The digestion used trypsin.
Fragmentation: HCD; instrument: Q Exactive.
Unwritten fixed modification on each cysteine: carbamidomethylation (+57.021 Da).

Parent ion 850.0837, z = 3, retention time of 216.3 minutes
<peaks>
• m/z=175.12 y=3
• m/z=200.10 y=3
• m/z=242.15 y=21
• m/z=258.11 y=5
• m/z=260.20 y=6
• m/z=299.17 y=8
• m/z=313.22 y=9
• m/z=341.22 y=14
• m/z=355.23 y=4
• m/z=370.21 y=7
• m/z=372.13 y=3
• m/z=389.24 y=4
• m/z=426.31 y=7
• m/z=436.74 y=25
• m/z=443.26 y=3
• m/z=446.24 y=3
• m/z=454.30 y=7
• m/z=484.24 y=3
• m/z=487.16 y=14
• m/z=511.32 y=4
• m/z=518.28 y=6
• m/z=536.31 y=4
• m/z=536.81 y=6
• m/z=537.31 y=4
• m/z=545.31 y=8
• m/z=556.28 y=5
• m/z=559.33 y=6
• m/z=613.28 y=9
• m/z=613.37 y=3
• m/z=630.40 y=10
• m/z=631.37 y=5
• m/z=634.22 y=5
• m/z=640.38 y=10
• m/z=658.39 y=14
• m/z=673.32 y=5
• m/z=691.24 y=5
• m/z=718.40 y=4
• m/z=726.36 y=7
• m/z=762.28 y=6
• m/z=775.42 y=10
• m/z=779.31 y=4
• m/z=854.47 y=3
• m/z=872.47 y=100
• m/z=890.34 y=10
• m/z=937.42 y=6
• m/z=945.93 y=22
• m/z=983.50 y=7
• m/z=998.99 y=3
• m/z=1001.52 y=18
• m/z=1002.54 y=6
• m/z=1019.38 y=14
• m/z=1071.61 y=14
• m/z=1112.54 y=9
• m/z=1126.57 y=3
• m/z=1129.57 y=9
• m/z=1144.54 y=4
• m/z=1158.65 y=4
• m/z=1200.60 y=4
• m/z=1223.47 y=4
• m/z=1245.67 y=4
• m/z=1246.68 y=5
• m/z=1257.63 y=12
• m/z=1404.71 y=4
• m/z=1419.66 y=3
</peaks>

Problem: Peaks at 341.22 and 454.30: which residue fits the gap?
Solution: Observed 113.08, residue mass 113.08, matched to leucine or isoleucine (L/I).

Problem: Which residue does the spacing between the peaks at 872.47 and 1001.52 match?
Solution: Peak-to-peak difference 129.05; matches glutamate (E), residue mass 129.04.

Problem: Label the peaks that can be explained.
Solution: 260.20 -> y2, 389.24 -> y3, 518.28 -> y4, 718.40 -> y6, 775.42 -> y7, 872.47 -> y8, 436.74 -> y8(2+), 1001.52 -> y9, 1129.57 -> y10, 1200.60 -> y11, 1257.63 -> y12, 1404.71 -> y13, 945.93 -> y17(2+), 242.15 -> b3, 341.22 -> b4, 454.30 -> b5, 511.32 -> b6, 658.39 -> b7, 1144.54 -> b11, 1419.66 -> b14, 983.50 -> y9-H2O, 1112.54 -> y10-NH3, 937.42 -> y17-NH3(2+), 640.38 -> b7-H2O, 313.22 -> a4, 426.31 -> a5, 630.40 -> a7, 200.10 -> internal AQ, 372.13 -> internal PCN, 484.24 -> internal PGSLE, 487.16 -> internal PCND, 613.28 -> internal PGSLEE, 634.22 -> internal PCNDF, 691.24 -> internal PCNDFG

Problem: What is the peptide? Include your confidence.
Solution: GLAVLGFPCNDFGAQEPGSLEEIK
P(correct): 0.99

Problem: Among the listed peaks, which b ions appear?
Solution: b3, b4, b5, b6, b7, b11 and b14.

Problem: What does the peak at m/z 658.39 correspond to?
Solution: m/z 658.39 is identified as b7, representing the first 7 residues (GLAVLGF), charge 1+.